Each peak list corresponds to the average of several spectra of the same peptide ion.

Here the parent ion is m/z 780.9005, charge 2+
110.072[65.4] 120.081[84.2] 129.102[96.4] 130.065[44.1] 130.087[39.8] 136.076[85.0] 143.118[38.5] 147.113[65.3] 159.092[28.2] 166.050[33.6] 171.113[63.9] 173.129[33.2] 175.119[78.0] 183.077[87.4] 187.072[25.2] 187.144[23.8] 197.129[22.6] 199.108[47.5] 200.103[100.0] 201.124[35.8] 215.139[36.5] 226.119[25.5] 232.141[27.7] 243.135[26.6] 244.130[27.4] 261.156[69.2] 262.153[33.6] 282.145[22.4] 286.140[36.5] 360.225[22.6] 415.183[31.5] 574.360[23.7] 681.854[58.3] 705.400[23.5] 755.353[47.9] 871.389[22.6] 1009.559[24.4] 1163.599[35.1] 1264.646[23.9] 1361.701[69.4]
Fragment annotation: y1-H2O 129.102, y1-NH3 130.087, y1 147.113, b2-NH3 183.077, b2 200.103, y2-NH3 244.130, y2 261.156, y3 360.225, int(PTTD) 415.183, y5 574.360, y6 705.400, y10 1163.599, y11 1264.646, y12 1361.701
Best hit: AQPTTDELMTLVNK
Match probability: 99%
Alternative assignments: none close
Modified residues: none; Calculated monoisotopic mass: 1559.7865 Da; Share of listed intensity explained: 40%

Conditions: The sample was prepared from Escherichia coli. How were the ions fragmented? By HCD.